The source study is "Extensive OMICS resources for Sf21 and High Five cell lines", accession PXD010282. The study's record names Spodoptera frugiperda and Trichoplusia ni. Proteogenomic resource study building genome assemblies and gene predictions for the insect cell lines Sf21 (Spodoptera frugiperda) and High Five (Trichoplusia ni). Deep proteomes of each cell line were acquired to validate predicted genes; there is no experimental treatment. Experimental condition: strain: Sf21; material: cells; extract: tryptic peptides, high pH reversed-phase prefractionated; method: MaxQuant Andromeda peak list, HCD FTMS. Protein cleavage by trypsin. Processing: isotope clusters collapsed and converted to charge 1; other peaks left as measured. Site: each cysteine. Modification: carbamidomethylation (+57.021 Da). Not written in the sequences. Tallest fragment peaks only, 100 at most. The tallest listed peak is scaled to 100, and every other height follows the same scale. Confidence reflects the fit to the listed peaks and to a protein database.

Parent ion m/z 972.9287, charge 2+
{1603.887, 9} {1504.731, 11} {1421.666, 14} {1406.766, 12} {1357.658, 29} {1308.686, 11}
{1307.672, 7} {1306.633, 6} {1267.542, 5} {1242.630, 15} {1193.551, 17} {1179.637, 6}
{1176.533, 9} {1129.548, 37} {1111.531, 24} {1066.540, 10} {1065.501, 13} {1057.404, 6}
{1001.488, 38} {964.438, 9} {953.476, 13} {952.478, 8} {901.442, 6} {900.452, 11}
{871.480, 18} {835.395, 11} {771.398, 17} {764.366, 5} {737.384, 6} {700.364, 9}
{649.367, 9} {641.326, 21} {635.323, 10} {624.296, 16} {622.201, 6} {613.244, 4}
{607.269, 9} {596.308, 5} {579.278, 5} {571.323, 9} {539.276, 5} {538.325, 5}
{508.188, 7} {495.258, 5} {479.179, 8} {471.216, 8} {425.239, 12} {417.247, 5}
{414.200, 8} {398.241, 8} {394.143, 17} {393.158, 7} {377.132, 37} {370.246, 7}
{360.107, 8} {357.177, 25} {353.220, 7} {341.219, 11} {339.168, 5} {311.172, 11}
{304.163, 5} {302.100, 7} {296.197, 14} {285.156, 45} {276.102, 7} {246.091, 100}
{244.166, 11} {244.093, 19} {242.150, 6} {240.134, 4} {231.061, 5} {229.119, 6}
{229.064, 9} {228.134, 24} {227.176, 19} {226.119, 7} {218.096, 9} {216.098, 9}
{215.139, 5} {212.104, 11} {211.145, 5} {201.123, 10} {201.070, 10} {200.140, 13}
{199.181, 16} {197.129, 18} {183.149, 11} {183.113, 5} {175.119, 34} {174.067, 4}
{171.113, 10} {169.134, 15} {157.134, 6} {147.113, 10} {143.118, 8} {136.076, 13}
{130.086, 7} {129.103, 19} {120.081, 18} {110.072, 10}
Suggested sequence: MNMFDIQTEAEAM[Oxidation]LER
ID confidence: 99%
Calculated monoisotopic mass: 1943.8427 Da | Precursor neutral mass: 1943.843 Da | Residues whose order the peaks leave open: M1-N2, A12-M13
What each peak is: 120.08 Imm-F, 175.12 y1, 218.10 a2, 229.06 b2-NH3, 246.09 b2, 304.16 y2, 357.18 DIQ internal, 360.11 b3-NH3, 377.13 b3, 393.16 NMF internal, 394.14 MFD internal, 417.25 y3, 508.19 NMFD internal, 571.32 y5-CH4SO, 622.20 b5-NH3, 635.32 y5, 700.36 y6-CH4SO, 764.37 y6, 771.40 y7-CH4SO, 835.40 y7, 964.44 y8, 1001.49 y9-CH4SO, 1065.50 y9, 1129.55 y10-CH4SO, 1176.53 y10-NH3, 1193.55 y10, 1242.63 y11-CH4SO, 1306.63 y11, 1357.66 y12-CH4SO, 1421.67 y12, 1504.73 y13-CH4SO